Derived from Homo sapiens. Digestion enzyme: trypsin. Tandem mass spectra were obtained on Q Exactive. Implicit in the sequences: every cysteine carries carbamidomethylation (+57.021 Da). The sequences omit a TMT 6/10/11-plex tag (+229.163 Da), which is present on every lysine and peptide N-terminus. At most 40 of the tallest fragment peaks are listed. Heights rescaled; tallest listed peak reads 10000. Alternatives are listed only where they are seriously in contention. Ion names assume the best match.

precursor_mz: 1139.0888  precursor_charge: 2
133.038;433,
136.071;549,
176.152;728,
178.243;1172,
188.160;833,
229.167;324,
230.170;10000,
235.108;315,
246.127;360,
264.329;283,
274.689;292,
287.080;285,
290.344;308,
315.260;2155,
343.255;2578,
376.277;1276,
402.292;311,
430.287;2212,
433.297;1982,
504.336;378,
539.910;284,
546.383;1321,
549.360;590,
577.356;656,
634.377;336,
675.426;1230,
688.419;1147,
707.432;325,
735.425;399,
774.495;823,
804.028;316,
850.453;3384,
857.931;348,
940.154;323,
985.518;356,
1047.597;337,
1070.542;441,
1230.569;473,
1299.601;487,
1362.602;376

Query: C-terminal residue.
K (lysine).

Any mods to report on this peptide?
No.

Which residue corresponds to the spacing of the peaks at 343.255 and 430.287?
The gap amounts to 87.032; the matching residue is serine (S) at residue mass 87.032.

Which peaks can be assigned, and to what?
376.277 (y_1 +K), 433.297 (y_2 +G), 546.383 (y_3 +L), 675.426 (y_4 +E), 774.495 (y_5 +V), 343.255 (b_1 +I), 430.287 (b_2 +S), 577.356 (b_3 +F), 634.377 (b_4 +G), 735.425 (b_5 +T), 850.453 (b_6 +D), 1070.542 (b_8 +YG), 1230.569 (b_9 +C), 315.260 (a_1), 402.292 (a_2), 549.360 (a_3), 707.432 (a_5), 235.108 (int. SF), 230.170 (intact tag)

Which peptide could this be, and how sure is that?
ISFGTDYGCCIVELGK
Certainty: near certain

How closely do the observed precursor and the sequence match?
The calculated value is m/z 1139.0866, and the resulting error is +1.9 ppm.

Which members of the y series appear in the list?
y1, y2, y3, y4 and y5.

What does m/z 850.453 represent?
Ion b_6 is the peak at m/z 850.453: the first 6 residues (ISFGTD), charge 1+.